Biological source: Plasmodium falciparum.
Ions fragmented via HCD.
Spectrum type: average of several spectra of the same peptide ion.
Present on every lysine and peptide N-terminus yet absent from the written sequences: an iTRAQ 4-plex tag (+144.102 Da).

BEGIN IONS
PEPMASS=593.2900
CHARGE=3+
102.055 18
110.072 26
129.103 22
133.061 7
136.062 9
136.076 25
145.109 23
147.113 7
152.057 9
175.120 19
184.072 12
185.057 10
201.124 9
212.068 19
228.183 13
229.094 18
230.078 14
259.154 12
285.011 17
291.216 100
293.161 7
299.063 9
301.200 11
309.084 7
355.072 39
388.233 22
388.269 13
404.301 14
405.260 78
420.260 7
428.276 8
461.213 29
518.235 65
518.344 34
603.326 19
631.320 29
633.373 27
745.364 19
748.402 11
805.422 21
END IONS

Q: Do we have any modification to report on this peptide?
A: No modification to report.

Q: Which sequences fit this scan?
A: NSDGINNNGDDLNK
Confidence: 99%
Alternative assignments: none found

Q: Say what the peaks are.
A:
y1	291.216
y2	405.260
b4	518.235
y3	518.344
b5	631.320
b3	461.213
y4	633.373
intact tag	145.109
y2-NH3	388.233
y6	805.422
a5	603.326
b6	745.364
NN internal	229.094
b1	259.154
y5	748.402

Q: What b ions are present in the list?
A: b1, b3, b4, b5 and b6.

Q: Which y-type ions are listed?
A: y1, y2, y3, y4, y5 and y6.

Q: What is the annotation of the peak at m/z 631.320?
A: At m/z 631.320 the ion is b5, which denotes the first 5 residues (NSDGI), charge 1+.